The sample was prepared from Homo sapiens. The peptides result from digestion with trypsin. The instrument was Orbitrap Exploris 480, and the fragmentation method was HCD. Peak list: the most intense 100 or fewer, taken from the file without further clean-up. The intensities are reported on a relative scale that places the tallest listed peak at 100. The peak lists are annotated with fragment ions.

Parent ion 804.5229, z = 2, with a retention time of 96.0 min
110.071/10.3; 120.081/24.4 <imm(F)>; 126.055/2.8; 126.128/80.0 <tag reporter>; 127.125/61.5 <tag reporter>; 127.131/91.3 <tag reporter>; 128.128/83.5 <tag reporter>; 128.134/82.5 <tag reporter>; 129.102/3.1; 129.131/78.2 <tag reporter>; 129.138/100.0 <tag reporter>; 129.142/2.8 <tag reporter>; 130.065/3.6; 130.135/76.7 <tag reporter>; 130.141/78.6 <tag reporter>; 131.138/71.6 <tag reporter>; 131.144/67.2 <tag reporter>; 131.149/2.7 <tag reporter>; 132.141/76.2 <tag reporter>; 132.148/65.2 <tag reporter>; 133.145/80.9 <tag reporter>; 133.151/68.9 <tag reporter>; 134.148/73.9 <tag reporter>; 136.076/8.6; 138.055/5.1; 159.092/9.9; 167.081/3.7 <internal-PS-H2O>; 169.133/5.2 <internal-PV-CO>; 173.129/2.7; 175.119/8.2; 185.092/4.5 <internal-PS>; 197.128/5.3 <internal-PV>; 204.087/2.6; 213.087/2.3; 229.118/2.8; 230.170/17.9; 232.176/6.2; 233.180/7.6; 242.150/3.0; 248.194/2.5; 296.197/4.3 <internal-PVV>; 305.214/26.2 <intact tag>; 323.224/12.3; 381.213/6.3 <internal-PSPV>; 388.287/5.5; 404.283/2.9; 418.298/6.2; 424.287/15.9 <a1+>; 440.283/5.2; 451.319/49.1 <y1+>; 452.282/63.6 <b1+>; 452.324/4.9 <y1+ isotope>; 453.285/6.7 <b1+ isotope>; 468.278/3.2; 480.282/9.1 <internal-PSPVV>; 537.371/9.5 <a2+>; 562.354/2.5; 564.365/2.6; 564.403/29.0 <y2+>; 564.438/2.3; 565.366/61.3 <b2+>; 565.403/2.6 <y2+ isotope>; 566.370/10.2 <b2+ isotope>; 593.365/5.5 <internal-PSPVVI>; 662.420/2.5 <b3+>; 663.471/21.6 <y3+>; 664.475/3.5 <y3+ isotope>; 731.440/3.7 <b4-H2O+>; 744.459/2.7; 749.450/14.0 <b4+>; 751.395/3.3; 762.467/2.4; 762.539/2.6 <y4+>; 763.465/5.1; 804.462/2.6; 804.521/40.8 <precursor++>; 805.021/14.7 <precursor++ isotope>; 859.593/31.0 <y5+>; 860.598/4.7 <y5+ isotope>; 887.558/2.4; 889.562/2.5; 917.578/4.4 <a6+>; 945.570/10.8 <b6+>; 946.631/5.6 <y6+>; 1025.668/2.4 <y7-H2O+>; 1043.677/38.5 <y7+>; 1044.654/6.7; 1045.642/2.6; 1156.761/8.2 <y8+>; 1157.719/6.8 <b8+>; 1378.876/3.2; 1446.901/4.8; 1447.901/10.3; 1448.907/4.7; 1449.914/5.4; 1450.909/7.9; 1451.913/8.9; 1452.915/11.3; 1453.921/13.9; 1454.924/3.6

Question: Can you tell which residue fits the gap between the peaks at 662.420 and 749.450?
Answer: The spacing of 87.030 matches serine (S), whose residue mass is 87.032.

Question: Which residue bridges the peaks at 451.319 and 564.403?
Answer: Taking the difference yields 113.084, in agreement with leucine or isoleucine (L/I), residue mass 113.084.

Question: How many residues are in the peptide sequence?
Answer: The peptide has 9 residues.

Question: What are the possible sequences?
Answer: [TMTpro]-FLPSPVVIK[TMTpro] (confidence 99%)